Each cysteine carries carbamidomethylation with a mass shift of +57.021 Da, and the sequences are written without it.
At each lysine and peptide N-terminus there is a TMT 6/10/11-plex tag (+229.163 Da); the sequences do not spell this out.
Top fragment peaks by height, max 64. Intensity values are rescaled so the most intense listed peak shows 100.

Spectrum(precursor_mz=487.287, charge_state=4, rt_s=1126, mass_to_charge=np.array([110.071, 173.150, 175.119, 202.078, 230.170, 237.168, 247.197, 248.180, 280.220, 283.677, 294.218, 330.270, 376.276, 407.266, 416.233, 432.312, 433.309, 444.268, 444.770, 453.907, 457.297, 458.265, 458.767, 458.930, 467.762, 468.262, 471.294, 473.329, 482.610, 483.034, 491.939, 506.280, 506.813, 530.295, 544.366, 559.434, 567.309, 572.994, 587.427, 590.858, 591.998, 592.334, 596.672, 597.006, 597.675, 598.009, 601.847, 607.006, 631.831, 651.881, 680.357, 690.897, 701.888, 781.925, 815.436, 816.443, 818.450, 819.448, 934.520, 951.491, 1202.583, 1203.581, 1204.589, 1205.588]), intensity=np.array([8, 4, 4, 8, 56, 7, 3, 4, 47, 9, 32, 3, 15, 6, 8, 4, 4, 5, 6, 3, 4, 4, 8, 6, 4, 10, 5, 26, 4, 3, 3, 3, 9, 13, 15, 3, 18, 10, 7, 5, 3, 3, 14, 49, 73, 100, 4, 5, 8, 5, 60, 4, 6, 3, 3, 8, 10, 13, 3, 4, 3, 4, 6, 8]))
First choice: KPEGAAPAAEAPK and a sodium ion in place of a proton (+21.982 Da), position not fixed by the fragments [90%]
Measured neutral mass: 1945.119 Da
Peak annotations: 376.276 is y1, 473.329 is y2, 237.168 is y2^2+, 544.366 is y3, 934.520 is y7, 467.762 is y7^2+, 567.309 is y10^2+, 631.831 is y11^2+, 680.357 is y12^2+, 587.427 is b1, 294.218 is b1^2+, 407.266 is b3^2+, 471.294 is b5^2+, 506.813 is b6^2+, 590.858 is b8^2+, 701.888 is b10^2+, 819.448 is y6-H2O, 559.434 is a1, 483.034 is parent-NH3^4+, 230.170 is tag ion

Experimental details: In terms of species, the sample is from Chryseobacterium sp. P567. Experimental condition: strain: WX1; material: cells; time: 24 h; medium: doxycycline degradation medium. Proteins were proteolysed with trypsin. The measurements used Orbitrap Exploris 480 as the mass spectrometer and HCD for fragmentation.